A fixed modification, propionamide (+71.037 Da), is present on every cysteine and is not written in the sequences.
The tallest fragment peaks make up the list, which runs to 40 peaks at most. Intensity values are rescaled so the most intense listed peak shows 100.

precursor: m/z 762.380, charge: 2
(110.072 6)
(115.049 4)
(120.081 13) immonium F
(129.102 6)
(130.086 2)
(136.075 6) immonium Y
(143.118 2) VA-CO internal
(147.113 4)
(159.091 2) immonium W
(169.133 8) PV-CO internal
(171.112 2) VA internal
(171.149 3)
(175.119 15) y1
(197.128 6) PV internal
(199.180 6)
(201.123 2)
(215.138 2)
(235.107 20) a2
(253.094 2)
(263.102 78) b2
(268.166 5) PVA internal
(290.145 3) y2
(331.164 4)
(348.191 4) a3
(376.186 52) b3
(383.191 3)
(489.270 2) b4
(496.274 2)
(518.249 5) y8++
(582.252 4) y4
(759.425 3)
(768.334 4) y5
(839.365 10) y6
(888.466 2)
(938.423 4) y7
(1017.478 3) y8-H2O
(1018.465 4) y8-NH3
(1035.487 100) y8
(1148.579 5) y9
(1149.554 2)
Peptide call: DFLIPVAWYEDR
Certainty: firm
Could also be: none close
PTMs: none; Formula: C73H102N16O20; Calculated monoisotopic mass: 1522.7456 Da; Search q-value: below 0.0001; Taxon: Bos taurus; Residues the ladder does not order: D1-F2, Y9-E10

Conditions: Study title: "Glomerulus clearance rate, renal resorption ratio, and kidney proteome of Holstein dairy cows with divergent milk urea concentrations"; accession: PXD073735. Sample from Bos taurus. Sample conditions: strain: German Holstein; material: kidney cortex and medulla; medium: total mixed ration, 15% crude protein. Peptides were produced with trypsin as the protease. Which instrument? Q Exactive HF.